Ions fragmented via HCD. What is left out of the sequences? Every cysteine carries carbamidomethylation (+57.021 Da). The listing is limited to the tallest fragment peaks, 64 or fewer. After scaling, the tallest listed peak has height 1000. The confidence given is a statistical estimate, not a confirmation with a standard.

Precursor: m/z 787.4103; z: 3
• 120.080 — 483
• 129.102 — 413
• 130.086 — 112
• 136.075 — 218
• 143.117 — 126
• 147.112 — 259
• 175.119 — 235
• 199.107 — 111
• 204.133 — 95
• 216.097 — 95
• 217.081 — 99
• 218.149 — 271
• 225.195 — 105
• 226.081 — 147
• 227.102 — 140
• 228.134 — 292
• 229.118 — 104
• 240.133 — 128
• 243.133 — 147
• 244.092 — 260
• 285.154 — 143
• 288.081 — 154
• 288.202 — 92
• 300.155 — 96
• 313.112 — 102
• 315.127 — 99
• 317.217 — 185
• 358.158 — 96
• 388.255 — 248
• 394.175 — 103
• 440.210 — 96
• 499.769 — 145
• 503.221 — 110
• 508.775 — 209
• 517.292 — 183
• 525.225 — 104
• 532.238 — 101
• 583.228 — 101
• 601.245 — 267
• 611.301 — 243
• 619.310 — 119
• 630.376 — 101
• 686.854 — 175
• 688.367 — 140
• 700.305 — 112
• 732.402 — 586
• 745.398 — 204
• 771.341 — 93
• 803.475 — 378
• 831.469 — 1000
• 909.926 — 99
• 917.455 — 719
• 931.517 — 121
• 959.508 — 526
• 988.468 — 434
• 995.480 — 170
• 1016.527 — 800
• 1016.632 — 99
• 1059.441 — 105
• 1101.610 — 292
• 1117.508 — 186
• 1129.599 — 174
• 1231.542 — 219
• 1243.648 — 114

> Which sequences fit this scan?
- VFRDTLVQGLNEAGDDLEAVAK (confidence 99%)

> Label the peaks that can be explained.
147.112  y1
218.149  y2
317.217  y3
388.255  y4
517.292  y5
630.376  y6
745.398  y7
917.455  y9
619.310  b5
732.402  b6
831.469  b7
959.508  b8
1016.527  b9
508.775  b9++
1243.648  b11
686.854  b12++
129.102  y1-H2O
130.086  y1-NH3
499.769  b9-H2O++
803.475  a7
244.092  int AGD
285.154  int VQG
288.081  int GDD
300.155  int EAV
315.127  int NEA
358.158  int DLE
120.080  immonium F

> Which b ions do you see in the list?
b5, b6, b7, b8, b9, b11 and b12.